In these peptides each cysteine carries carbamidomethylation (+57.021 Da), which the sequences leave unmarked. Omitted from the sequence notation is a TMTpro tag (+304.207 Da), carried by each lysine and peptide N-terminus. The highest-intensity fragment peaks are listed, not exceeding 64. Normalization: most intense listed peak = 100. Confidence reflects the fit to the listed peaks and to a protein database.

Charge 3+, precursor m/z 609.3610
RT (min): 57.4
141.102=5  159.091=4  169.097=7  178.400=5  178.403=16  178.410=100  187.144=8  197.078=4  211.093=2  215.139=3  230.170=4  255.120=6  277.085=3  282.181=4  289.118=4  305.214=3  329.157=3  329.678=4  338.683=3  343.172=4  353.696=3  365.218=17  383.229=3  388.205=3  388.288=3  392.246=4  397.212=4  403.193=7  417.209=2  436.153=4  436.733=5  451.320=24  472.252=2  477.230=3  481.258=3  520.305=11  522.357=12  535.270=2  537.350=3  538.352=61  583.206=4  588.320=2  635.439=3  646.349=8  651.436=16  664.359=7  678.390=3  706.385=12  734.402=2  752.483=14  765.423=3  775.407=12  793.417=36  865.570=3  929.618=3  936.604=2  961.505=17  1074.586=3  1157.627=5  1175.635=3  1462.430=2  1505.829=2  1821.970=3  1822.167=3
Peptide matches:
1) SQWSPALTISK [99%]
PTMs: only the fixed ones
Calculated mass: 1825.0595 Da
Precursor error: +0.9 ppm
Explained intensity: 50%
Cleavages seen: 10 of 10
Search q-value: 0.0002
Neutral mass: 1825.061 Da
Residues whose order the peaks leave open: none
Explained peaks: 538.352 is y2 | 793.417 is b4 | 451.320 is y1 | 961.505 is b6 | 651.436 is y3 | 752.483 is y4 | 775.407 is b4-H2O | 706.385 is b3 | 520.305 is b2 | 187.144 is int. LT-CO | 169.097 is int. PA | 1157.627 is b8-H2O | 141.102 is int. PA-CO | 392.246 is b1 | 159.091 is Imm-W | 282.181 is int. PAL | 865.570 is y5 | 678.390 is a3 | 215.139 is int. LT | 765.423 is a4 | 383.229 is int. PALT | 1074.586 is b7 | 305.214 is whole tag | 1175.635 is b8 | 936.604 is y6

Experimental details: The sample originates from Homo sapiens. Conditions of this sample: strain: HCT116; material: cell lysate; extract: soluble fraction after 48-58 °C heat gradient; multiplexed treatments: water control, O-acetyl-ADP-ribose, ADP-ribose, nicotinamide, NAD, AMP (1 mM each). Digested with trypsin. The peptide ions were fragmented by HCD; the mass spectrometer was Orbitrap Fusion Lumos.